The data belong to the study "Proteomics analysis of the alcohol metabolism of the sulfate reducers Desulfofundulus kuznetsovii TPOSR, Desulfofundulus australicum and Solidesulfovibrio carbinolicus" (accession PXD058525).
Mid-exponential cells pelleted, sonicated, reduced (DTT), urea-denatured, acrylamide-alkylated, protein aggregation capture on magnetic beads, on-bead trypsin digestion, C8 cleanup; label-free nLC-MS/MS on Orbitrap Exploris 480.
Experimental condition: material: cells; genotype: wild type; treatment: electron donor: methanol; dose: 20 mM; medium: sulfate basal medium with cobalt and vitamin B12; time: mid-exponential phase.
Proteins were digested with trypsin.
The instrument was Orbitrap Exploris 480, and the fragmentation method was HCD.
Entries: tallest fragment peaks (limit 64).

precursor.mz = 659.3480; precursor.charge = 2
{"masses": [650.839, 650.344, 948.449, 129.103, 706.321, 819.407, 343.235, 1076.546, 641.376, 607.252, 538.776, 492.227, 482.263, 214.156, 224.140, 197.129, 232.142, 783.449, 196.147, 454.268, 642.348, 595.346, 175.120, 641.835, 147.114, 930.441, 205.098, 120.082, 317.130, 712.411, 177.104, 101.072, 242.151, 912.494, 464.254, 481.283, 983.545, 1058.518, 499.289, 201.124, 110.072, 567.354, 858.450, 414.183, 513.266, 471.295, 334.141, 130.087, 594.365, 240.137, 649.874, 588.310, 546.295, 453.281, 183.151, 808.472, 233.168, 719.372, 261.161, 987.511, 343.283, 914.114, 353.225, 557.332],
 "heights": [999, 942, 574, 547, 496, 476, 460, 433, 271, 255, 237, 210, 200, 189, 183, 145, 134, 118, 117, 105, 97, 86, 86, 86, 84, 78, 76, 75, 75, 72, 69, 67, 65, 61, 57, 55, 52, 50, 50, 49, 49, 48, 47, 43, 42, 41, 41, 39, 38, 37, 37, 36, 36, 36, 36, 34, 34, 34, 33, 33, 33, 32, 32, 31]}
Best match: QLKEIVDMEGR (firm, 99%)
Mods: none | Chemical formula: C55H96N16O19S | Theoretical neutral mass: 1316.6758 Da | Error: +4.3 ppm | Matched intensity: 63% | Cleavages seen: 8 of 10 | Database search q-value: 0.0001 | Order not shown by the fragments: Q1-L2, M8-E9
Explained peaks: 175.12 = y1+ +R; 232.14 = y2+ +G; 492.23 = y4+ +ME; 607.25 = y5+ +D; 706.32 = y6+ +V; 819.41 = y7+ +I; 948.45 = y8+ +E; 1076.55 = y9+ +K; 538.78 = y9++; 242.15 = b2+ +QL; 499.29 = b4+ +KE; 930.44 = y8-H2O+; 224.14 = b2-H2O+; 481.28 = b4-H2O+; 482.26 = b4-NH3+; 594.37 = b5-H2O+; 595.35 = b5-NH3+; 101.07 = a1+; 214.16 = a2+; 471.30 = a4+; 650.34 = prec-H2O++; 650.84 = prec-NH3++
Likely also present: GFEAEAAPQGALR (2+), giving 205.10 = b2+; 334.14 = b3+; 641.38 = y6+; 712.41 = y7+; 783.45 = y8+; 912.49 = y9+